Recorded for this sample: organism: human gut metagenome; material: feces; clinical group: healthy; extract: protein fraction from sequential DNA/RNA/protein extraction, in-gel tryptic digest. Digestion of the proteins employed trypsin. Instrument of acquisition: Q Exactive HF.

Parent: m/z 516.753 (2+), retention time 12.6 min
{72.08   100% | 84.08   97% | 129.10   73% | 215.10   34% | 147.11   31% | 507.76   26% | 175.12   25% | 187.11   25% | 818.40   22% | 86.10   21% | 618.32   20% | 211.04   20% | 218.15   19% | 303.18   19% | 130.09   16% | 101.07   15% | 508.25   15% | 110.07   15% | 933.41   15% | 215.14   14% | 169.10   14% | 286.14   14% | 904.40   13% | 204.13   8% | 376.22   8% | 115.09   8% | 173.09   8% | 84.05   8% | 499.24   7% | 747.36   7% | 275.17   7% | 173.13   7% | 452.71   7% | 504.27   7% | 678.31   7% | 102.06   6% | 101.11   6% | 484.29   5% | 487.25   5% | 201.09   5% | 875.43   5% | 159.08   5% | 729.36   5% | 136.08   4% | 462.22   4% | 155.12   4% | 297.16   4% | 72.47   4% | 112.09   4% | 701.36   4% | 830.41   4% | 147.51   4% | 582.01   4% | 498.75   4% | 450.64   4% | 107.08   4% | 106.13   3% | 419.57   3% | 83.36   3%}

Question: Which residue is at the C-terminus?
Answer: Lysine, written K.

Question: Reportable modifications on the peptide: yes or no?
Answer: No.

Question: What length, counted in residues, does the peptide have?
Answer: 11 residues in total.

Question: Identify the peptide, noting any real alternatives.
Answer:
#1 VDAENGATAGK: 0.99

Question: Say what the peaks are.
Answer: 72.08: imm V, 84.05: imm E-H2O, 84.08: imm K-NH3, 101.11: imm K, 102.06: imm E, 129.10: y1-H2O, 130.09: y1-NH3, 147.11: y1, 187.11: a2, 204.13: y2, 215.10: b2, 275.17: y3, 286.14: b3, 376.22: y4, 487.25: y6-NH3, 504.27: y6, 618.32: y7, 729.36: y8-H2O, 747.36: y8, 818.40: y9, 933.41: y10

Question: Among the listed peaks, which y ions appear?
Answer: y1, y2, y3, y4, y6, y7, y8, y9 and y10.

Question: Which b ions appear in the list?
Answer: b2 and b3.

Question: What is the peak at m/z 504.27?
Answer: The peak at m/z 504.27 belongs to y6, i.e. the last 6 residues (GATAGK), charge 1+.